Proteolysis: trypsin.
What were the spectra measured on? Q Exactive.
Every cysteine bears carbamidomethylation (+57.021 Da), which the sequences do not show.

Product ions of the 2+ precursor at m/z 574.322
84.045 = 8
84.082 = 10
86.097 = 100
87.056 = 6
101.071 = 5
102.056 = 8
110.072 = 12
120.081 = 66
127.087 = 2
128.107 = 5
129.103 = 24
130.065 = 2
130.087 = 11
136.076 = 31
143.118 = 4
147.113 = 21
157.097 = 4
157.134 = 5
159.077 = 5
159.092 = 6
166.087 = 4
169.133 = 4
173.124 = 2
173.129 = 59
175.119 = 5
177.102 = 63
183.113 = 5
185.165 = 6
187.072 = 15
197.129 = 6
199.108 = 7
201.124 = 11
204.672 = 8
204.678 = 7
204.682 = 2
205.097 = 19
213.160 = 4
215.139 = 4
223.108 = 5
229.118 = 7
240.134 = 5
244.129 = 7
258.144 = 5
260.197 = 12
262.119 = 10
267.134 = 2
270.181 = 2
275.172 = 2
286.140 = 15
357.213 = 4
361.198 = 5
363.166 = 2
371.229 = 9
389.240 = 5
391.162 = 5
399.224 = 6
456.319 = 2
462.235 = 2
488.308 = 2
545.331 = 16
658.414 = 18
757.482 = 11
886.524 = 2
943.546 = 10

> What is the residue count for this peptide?
11 residues.

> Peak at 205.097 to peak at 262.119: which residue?
The match is glycine (G): gap 57.022, residue mass 57.021.

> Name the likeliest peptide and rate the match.
GFGEVIGVEIK (prob. 0.99)

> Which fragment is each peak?
147.113 y1, 260.197 y2, 389.240 y3, 488.308 y4, 545.331 y5, 658.414 y6, 757.482 y7, 886.524 y8, 943.546 y9, 205.097 b2, 262.119 b3, 391.162 b4, 129.103 y1-H2O, 130.087 y1-NH3, 371.229 y3-H2O, 177.102 a2, 363.166 a4, 157.097 internal-GV, 159.077 internal-GE-CO, 185.165 internal-VI-CO, 187.072 internal-GE, 201.124 internal-EV-CO, 213.160 internal-VI, 229.118 internal-EV, 270.181 internal-VIG, 286.140 internal-GEV, 399.224 internal-GEVI, 84.045 imm E-H2O, 84.082 imm K-NH3, 86.097 imm L/I, 102.056 imm E, 120.081 imm F

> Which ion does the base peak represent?
The signal at m/z 86.097 is annotated imm L/I: the immonium ion of leucine or isoleucine.